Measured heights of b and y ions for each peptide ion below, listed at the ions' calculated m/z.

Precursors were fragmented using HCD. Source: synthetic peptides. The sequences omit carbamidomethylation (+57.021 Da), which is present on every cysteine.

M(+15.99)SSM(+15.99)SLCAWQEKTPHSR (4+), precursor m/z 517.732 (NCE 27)
175.119 [40] "y1"
235.075 [80] "b2"
248.635 [50] "y4^2"
262.151 [30] "y2"
322.107 [30] "b3"
363.206 [20] "y6^2"
390.200 [50] "y9^3"
399.210 [20] "y3"
413.879 [30] "y10^3"
427.728 [40] "y7^2"
467.223 [190] "y11^3"
469.142 [30] "b4"
491.757 [130] "y8^2"
496.263 [180] "y4"
504.917 [40] "y12^3"
533.928 [80] "y13^3"
556.174 [200] "b5"
582.940 [80] "y14^3"
584.797 [380] "y9^2"
597.310 [90] "y5"
611.951 [110] "y15^3"
620.315 [500] "y10^2"
640.961 [70] "y16^3"
669.258 [40] "b6"
700.330 [999] "y11^2"
725.405 [30] "y6"
756.872 [50] "y12^2"
800.388 [150] "y13^2"
854.448 [40] "y7"
900.326 [40] "b8"
982.506 [20] "y8"

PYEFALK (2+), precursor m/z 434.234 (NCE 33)
147.113 [819] "y1"
260.197 [589] "y2"
261.123 [539] "b2"
331.234 [460] "y3"
390.166 [659] "b3"
478.302 [549] "y4"
537.234 [320] "b4"
607.345 [619] "y5"
608.271 [140] "b5"
770.408 [999] "y6"

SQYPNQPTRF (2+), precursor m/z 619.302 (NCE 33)
216.098 [719] "b2"
322.187 [20] "y2"
379.161 [70] "b3"
430.225 [150] "y7^2"
511.756 [110] "y8^2"
520.288 [240] "y4"
648.346 [60] "y5"
762.389 [110] "y6"
859.442 [999] "y7"
1022.505 [300] "y8"

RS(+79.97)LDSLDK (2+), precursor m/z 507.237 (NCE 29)
147.113 [999] "y1"
262.140 [869] "y2"
324.107 [150] "b2"
375.224 [110] "y3"
462.256 [589] "y4"
552.218 [310] "b4"
639.250 [210] "b5"
690.367 [100] "y6"
752.334 [100] "b6"
867.361 [529] "b7"

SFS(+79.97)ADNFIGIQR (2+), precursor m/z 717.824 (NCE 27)
175.119 [220] "y1"
235.108 [190] "b2"
303.178 [290] "y2"
416.262 [150] "y3"
473.283 [999] "y4"
586.367 [509] "y5"
733.436 [260] "y6"
847.478 [170] "y7"
962.505 [340] "y8"
1033.542 [120] "y9"
1200.541 [170] "y10"

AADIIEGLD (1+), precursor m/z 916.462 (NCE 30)
134.045 [10] "y1"
143.081 [40] "b2"
247.129 [60] "y2"
258.108 [839] "b3"
304.150 [30] "y3"
371.193 [999] "b4"
433.193 [60] "y4"
484.277 [250] "b5"
546.277 [50] "y5"
613.319 [50] "b6"
670.341 [200] "b7"
783.425 [20] "b8"

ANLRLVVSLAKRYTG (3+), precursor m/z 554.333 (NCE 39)
186.087 [110] "b2"
228.140 [90] "b4^2"
284.682 [50] "b5^2"
299.171 [40] "b3"
348.195 [160] "y6^2"
404.737 [100] "y7^2"
448.253 [90] "y8^2"
455.272 [340] "b4"
496.251 [200] "y4"
568.357 [420] "b5"
624.346 [490] "y5"
667.425 [779] "b6"
695.383 [999] "y6"
766.493 [280] "b7"
795.478 [60] "y14^2"
808.468 [290] "y7"
853.525 [310] "b8"
895.500 [699] "y8"
994.568 [170] "y9"
1037.647 [40] "b10"

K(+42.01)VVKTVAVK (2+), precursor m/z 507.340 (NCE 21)
147.113 [759] "y1"
246.181 [220] "y2"
270.181 [420] "b2"
317.218 [80] "y3"
369.250 [150] "b3"
384.753 [180] "b7^2"
434.287 [80] "b8^2"
517.334 [80] "y5"
598.392 [80] "b5"
645.429 [220] "y6"
697.461 [60] "b6"
744.498 [759] "y7"
768.498 [529] "b7"
843.566 [60] "y8"
867.566 [999] "b8"

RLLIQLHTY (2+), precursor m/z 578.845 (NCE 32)
182.081 [170] "y1"
283.129 [190] "y2"
312.713 [80] "b5^2"
369.255 [10] "b6^2"
383.277 [50] "b3"
420.188 [150] "y3"
437.785 [509] "b7^2"
488.309 [589] "b8^2"
496.361 [130] "b4"
533.272 [30] "y4"
624.419 [390] "b5"
661.330 [20] "y5"
737.503 [999] "b6"
874.562 [230] "b7"

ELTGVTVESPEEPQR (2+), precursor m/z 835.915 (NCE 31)
175.119 [60] "y1"
243.134 [140] "b2"
303.178 [20] "y2"
344.182 [60] "b3"
400.230 [390] "y3"
421.704 [10] "y7^2"
500.271 [100] "b5"
529.273 [150] "y4"
601.319 [50] "b6"
658.315 [20] "y5"
700.388 [30] "b7"
755.368 [480] "y6"
829.430 [20] "b8"
842.400 [589] "y7"
971.443 [719] "y8"
1070.511 [380] "y9"
1171.559 [999] "y10"
1270.627 [70] "y11"
1327.649 [130] "y12"
1428.697 [80] "y13"

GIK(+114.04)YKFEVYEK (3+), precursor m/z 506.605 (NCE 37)
147.113 [829] "y1"
171.113 [270] "b2"
220.113 [20] "y3^2"
276.155 [579] "y2"
413.251 [270] "b3"
439.219 [999] "y3"
471.750 [140] "y7^2"
538.287 [579] "y4"
553.282 [140] "y8^2"
576.314 [60] "b4"
667.330 [599] "y5"
674.351 [260] "y9^2"
730.893 [30] "y10^2"
814.398 [789] "y6"
942.493 [410] "y7"
980.520 [20] "b7"
1079.588 [30] "b8"
1105.556 [210] "y8"

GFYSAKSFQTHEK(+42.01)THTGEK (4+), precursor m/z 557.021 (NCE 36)
147.113 [390] "y1"
205.097 [290] "b2"
276.155 [50] "y2"
333.177 [250] "y3"
434.225 [330] "y4"
554.773 [230] "y9^2"
567.285 [90] "y14^3"
571.283 [230] "y5"
605.297 [60] "y10^2"
619.974 [400] "y16^3"
672.331 [180] "y6"
674.329 [220] "y17^3"
742.860 [260] "y12^2"
777.373 [300] "b13^2"
786.376 [999] "y13^2"
842.437 [190] "y7"
850.424 [240] "y14^2"
885.942 [90] "y15^2"
929.458 [70] "y16^2"
971.479 [220] "y8"
1108.538 [100] "y9"
1209.586 [70] "y10"